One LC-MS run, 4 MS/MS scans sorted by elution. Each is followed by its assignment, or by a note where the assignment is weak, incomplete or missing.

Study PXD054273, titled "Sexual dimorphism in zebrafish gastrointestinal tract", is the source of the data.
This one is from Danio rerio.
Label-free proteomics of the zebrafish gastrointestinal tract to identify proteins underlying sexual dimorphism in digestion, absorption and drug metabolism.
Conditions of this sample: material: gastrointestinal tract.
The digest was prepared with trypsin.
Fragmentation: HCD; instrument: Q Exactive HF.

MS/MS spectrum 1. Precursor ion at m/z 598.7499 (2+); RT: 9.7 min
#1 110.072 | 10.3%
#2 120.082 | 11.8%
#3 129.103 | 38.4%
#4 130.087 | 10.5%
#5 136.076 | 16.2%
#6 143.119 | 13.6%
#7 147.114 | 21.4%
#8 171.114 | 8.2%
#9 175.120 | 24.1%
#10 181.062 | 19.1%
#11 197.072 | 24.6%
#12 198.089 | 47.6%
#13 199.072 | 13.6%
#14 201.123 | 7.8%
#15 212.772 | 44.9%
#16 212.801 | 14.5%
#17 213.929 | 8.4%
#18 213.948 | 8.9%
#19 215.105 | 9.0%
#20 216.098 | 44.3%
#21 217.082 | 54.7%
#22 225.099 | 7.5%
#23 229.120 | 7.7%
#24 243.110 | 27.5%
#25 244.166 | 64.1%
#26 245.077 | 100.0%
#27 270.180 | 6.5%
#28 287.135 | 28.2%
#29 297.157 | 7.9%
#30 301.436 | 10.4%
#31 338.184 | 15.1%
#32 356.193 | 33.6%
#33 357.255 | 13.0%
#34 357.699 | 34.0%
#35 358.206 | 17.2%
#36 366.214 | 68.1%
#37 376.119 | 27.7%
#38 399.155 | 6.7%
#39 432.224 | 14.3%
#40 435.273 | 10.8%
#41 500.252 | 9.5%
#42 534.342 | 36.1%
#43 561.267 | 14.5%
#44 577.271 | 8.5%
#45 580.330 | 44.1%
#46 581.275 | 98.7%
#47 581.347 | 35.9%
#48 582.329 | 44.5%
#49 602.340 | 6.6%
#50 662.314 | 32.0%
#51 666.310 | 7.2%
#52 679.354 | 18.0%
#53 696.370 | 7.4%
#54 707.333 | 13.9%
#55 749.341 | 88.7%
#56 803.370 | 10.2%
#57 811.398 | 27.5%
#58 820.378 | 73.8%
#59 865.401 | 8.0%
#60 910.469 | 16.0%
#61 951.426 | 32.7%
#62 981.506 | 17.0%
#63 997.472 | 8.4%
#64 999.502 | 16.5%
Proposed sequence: DEMASTEQER at M+1
Certainty: 0.99
Mods: none
Share of listed intensity explained: 30%
Order taken from the database: D1-E2, Q8-E9
Ion assignments:
#1 110.072 | 10.3% "none"
#2 120.082 | 11.8% "none"
#3 129.103 | 38.4% "none"
#4 130.087 | 10.5% "none"
#5 136.076 | 16.2% "none"
#6 143.119 | 13.6% "none"
#7 147.114 | 21.4% "none"
#8 171.114 | 8.2% "none"
#9 175.120 | 24.1% "y1"
#10 181.062 | 19.1% "none"
#11 197.072 | 24.6% "none"
#12 198.089 | 47.6% "none"
#13 199.072 | 13.6% "none"
#14 201.123 | 7.8% "none"
#15 212.772 | 44.9% "none"
#16 212.801 | 14.5% "none"
#17 213.929 | 8.4% "none"
#18 213.948 | 8.9% "none"
#19 215.105 | 9.0% "none"
#20 216.098 | 44.3% "none"
#21 217.082 | 54.7% "a2"
#22 225.099 | 7.5% "none"
#23 229.120 | 7.7% "none"
#24 243.110 | 27.5% "none"
#25 244.166 | 64.1% "none"
#26 245.077 | 100.0% "b2"
#27 270.180 | 6.5% "none"
#28 287.135 | 28.2% "y2-NH3"
#29 297.157 | 7.9% "none"
#30 301.436 | 10.4% "none"
#31 338.184 | 15.1% "none"
#32 356.193 | 33.6% "none"
#33 357.255 | 13.0% "none"
#34 357.699 | 34.0% "none"
#35 358.206 | 17.2% "none"
#36 366.214 | 68.1% "none"
#37 376.119 | 27.7% "b3"
#38 399.155 | 6.7% "none"
#39 432.224 | 14.3% "y3"
#40 435.273 | 10.8% "none"
#41 500.252 | 9.5% "none"
#42 534.342 | 36.1% "none"
#43 561.267 | 14.5% "y4"
#44 577.271 | 8.5% "none"
#45 580.330 | 44.1% "none"
#46 581.275 | 98.7% "none"
#47 581.347 | 35.9% "none"
#48 582.329 | 44.5% "none"
#49 602.340 | 6.6% "none"
#50 662.314 | 32.0% "y5"
#51 666.310 | 7.2% "none"
#52 679.354 | 18.0% "none"
#53 696.370 | 7.4% "none"
#54 707.333 | 13.9% "none"
#55 749.341 | 88.7% "y6"
#56 803.370 | 10.2% "none"
#57 811.398 | 27.5% "none"
#58 820.378 | 73.8% "y7"
#59 865.401 | 8.0% "none"
#60 910.469 | 16.0% "none"
#61 951.426 | 32.7% "y8"
#62 981.506 | 17.0% "none"
#63 997.472 | 8.4% "none"
#64 999.502 | 16.5% "none"

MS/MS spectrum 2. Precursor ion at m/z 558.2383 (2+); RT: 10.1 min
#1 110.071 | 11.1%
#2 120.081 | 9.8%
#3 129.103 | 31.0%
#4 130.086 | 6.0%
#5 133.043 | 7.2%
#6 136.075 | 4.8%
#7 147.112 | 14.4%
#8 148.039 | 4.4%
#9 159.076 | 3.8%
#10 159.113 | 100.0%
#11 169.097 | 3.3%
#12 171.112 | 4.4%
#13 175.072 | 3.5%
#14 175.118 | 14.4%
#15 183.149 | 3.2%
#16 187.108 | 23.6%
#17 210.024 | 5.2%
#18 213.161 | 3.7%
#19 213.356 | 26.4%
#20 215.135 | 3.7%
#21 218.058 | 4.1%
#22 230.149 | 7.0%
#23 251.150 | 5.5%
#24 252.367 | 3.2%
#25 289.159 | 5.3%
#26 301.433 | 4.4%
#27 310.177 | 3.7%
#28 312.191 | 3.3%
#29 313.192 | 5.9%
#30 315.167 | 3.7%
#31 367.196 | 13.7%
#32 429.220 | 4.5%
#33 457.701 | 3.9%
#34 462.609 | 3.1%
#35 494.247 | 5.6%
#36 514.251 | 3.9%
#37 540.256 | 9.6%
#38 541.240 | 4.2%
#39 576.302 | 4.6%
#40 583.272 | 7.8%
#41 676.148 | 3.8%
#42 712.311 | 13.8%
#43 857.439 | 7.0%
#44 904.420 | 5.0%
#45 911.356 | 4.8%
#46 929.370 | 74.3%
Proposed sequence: SVGC(cam)ETDGYK
Certainty: 0.99
Mods: carbamidomethylation on C4
Error: +1.8 ppm
Share of listed intensity explained: 63%
Cleavage: one end was not made by the enzyme
Order taken from the database: S1-V2, G3-C4, T6-D7
Ion assignments:
#1 110.071 | 11.1% "none"
#2 120.081 | 9.8% "none"
#3 129.103 | 31.0% "y1-H2O"
#4 130.086 | 6.0% "y1-NH3"
#5 133.043 | 7.2% "immonium C(cam)"
#6 136.075 | 4.8% "immonium Y"
#7 147.112 | 14.4% "y1"
#8 148.039 | 4.4% "none"
#9 159.076 | 3.8% "none"
#10 159.113 | 100.0% "a2"
#11 169.097 | 3.3% "b2-H2O"
#12 171.112 | 4.4% "none"
#13 175.072 | 3.5% "none"
#14 175.118 | 14.4% "none"
#15 183.149 | 3.2% "none"
#16 187.108 | 23.6% "b2"
#17 210.024 | 5.2% "none"
#18 213.161 | 3.7% "none"
#19 213.356 | 26.4% "none"
#20 215.135 | 3.7% "none"
#21 218.058 | 4.1% "int GC(cam)"
#22 230.149 | 7.0% "none"
#23 251.150 | 5.5% "none"
#24 252.367 | 3.2% "none"
#25 289.159 | 5.3% "none"
#26 301.433 | 4.4% "none"
#27 310.177 | 3.7% "y2"
#28 312.191 | 3.3% "none"
#29 313.192 | 5.9% "none"
#30 315.167 | 3.7% "none"
#31 367.196 | 13.7% "y3"
#32 429.220 | 4.5% "none"
#33 457.701 | 3.9% "none"
#34 462.609 | 3.1% "none"
#35 494.247 | 5.6% "none"
#36 514.251 | 3.9% "none"
#37 540.256 | 9.6% "none"
#38 541.240 | 4.2% "none"
#39 576.302 | 4.6% "none"
#40 583.272 | 7.8% "y5"
#41 676.148 | 3.8% "none"
#42 712.311 | 13.8% "y6"
#43 857.439 | 7.0% "none"
#44 904.420 | 5.0% "none"
#45 911.356 | 4.8% "y8-H2O"
#46 929.370 | 74.3% "y8"

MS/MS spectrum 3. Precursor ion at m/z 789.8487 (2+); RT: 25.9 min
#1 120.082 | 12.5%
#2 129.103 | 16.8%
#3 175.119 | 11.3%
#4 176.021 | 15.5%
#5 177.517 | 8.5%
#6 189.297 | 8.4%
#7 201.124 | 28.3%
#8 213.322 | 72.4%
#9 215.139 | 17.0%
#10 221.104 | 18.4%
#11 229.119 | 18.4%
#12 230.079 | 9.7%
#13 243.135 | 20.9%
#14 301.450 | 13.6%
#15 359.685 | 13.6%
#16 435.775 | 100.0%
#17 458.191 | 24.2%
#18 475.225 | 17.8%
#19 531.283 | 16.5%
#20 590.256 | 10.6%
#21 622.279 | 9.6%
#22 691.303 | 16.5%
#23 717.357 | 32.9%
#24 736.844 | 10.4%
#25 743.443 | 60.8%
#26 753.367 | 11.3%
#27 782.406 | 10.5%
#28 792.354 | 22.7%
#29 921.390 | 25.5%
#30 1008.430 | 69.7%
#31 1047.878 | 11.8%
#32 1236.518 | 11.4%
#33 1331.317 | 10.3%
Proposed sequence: DLNDLSETTN(deam)GENR
Certainty: 0.98
Mods: deamidation on N10
Error: +1.5 ppm
Share of listed intensity explained: 34%
From protein: Apolipoprotein Bb, tandem duplicate 1 isoform X1 (apobb.1, A0A8M2B7H0)
Protein positions: 313-326
Order taken from the database: D1-L2, G11-N13
Ion assignments:
#1 120.082 | 12.5% "none"
#2 129.103 | 16.8% "none"
#3 175.119 | 11.3% "y1"
#4 176.021 | 15.5% "none"
#5 177.517 | 8.5% "none"
#6 189.297 | 8.4% "none"
#7 201.124 | 28.3% "a2"
#8 213.322 | 72.4% "none"
#9 215.139 | 17.0% "none"
#10 221.104 | 18.4% "none"
#11 229.119 | 18.4% "b2"
#12 230.079 | 9.7% "none"
#13 243.135 | 20.9% "none"
#14 301.450 | 13.6% "none"
#15 359.685 | 13.6% "none"
#16 435.775 | 100.0% "none"
#17 458.191 | 24.2% "b4"
#18 475.225 | 17.8% "y4"
#19 531.283 | 16.5% "none"
#20 590.256 | 10.6% "y5"
#21 622.279 | 9.6% "none"
#22 691.303 | 16.5% "y6"
#23 717.357 | 32.9% "none"
#24 736.844 | 10.4% "none"
#25 743.443 | 60.8% "none"
#26 753.367 | 11.3% "none"
#27 782.406 | 10.5% "none"
#28 792.354 | 22.7% "y7"
#29 921.390 | 25.5% "y8"
#30 1008.430 | 69.7% "y9"
#31 1047.878 | 11.8% "none"
#32 1236.518 | 11.4% "y11"
#33 1331.317 | 10.3% "none"

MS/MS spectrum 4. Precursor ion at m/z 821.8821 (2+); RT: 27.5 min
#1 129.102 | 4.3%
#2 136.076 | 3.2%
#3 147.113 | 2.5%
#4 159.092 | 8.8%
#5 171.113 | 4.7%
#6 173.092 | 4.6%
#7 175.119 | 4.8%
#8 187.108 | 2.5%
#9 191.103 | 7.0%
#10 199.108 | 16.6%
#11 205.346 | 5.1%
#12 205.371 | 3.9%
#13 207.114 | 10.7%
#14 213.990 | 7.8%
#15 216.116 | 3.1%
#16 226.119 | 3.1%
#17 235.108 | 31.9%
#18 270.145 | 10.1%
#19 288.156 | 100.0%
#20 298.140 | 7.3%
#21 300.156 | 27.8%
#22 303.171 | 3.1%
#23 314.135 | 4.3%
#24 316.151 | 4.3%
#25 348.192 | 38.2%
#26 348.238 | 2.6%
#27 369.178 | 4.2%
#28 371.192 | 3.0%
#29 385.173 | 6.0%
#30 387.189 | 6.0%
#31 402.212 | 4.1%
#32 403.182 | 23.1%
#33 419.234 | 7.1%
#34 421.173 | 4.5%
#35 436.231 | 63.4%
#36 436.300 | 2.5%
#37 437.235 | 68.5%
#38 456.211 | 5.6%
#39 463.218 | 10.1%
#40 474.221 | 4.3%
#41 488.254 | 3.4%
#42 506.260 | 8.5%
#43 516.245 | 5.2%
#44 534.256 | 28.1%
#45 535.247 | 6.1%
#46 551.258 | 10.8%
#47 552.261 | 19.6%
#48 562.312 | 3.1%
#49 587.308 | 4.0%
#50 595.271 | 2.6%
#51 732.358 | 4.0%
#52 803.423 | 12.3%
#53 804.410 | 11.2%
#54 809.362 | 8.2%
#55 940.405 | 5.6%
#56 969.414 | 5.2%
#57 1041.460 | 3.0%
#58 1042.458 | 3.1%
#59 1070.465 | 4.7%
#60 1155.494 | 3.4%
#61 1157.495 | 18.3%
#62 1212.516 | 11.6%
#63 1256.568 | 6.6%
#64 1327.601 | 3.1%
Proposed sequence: ESVAVSTGTSEGDFEK
Certainty: 0.75
Ion assignments:
#1 129.102 | 4.3% "y1-H2O"
#2 136.076 | 3.2% "none"
#3 147.113 | 2.5% "y1"
#4 159.092 | 8.8% "none"
#5 171.113 | 4.7% "none"
#6 173.092 | 4.6% "none"
#7 175.119 | 4.8% "none"
#8 187.108 | 2.5% "none"
#9 191.103 | 7.0% "none"
#10 199.108 | 16.6% "none"
#11 205.346 | 5.1% "none"
#12 205.371 | 3.9% "none"
#13 207.114 | 10.7% "none"
#14 213.990 | 7.8% "none"
#15 216.116 | 3.1% "none"
#16 226.119 | 3.1% "none"
#17 235.108 | 31.9% "none"
#18 270.145 | 10.1% "none"
#19 288.156 | 100.0% "a3"
#20 298.140 | 7.3% "b3-H2O"
#21 300.156 | 27.8% "none"
#22 303.171 | 3.1% "none"
#23 314.135 | 4.3% "none"
#24 316.151 | 4.3% "b3"
#25 348.192 | 38.2% "none"
#26 348.238 | 2.6% "none"
#27 369.178 | 4.2% "b4-H2O"
#28 371.192 | 3.0% "none"
#29 385.173 | 6.0% "none"
#30 387.189 | 6.0% "b4"
#31 402.212 | 4.1% "none"
#32 403.182 | 23.1% "none"
#33 419.234 | 7.1% "none"
#34 421.173 | 4.5% "none"
#35 436.231 | 63.4% "none"
#36 436.300 | 2.5% "none"
#37 437.235 | 68.5% "none"
#38 456.211 | 5.6% "none"
#39 463.218 | 10.1% "none"
#40 474.221 | 4.3% "none"
#41 488.254 | 3.4% "none"
#42 506.260 | 8.5% "none"
#43 516.245 | 5.2% "none"
#44 534.256 | 28.1% "none"
#45 535.247 | 6.1% "none"
#46 551.258 | 10.8% "none"
#47 552.261 | 19.6% "none"
#48 562.312 | 3.1% "none"
#49 587.308 | 4.0% "none"
#50 595.271 | 2.6% "y5"
#51 732.358 | 4.0% "none"
#52 803.423 | 12.3% "none"
#53 804.410 | 11.2% "none"
#54 809.362 | 8.2% "none"
#55 940.405 | 5.6% "none"
#56 969.414 | 5.2% "y9"
#57 1041.460 | 3.0% "none"
#58 1042.458 | 3.1% "none"
#59 1070.465 | 4.7% "y10"
#60 1155.494 | 3.4% "none"
#61 1157.495 | 18.3% "y11"
#62 1212.516 | 11.6% "none"
#63 1256.568 | 6.6% "y12"
#64 1327.601 | 3.1% "y13"